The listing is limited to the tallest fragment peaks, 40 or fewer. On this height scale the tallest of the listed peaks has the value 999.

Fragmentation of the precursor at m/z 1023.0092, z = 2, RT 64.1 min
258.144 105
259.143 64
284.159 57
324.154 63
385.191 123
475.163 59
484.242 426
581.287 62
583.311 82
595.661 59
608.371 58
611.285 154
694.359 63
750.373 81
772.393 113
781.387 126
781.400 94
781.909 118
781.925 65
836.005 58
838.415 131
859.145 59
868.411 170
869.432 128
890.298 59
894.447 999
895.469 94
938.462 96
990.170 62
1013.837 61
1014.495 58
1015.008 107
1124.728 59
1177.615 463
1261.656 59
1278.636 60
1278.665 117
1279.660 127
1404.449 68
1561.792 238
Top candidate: (cam)-LSPEPWTPETGLVTDAFK (40%)
Fragment assignments:
b2: 258.144
internal-PEP: 324.154
b4: 484.242
b5: 581.287
internal-PEPWT: 611.285
y14-H2O²⁺: 772.393
y14²⁺: 781.400
b7: 868.411
y16²⁺: 894.447
prec-NH3²⁺: 1014.495
y11: 1177.615
y12-NH3: 1261.656
y12: 1278.665
y12 iso1: 1279.660
y14: 1561.792

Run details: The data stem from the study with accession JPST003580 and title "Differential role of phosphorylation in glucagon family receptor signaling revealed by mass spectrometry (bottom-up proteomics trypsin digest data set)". Derived from Homo sapiens. Protein cleavage by trypsin.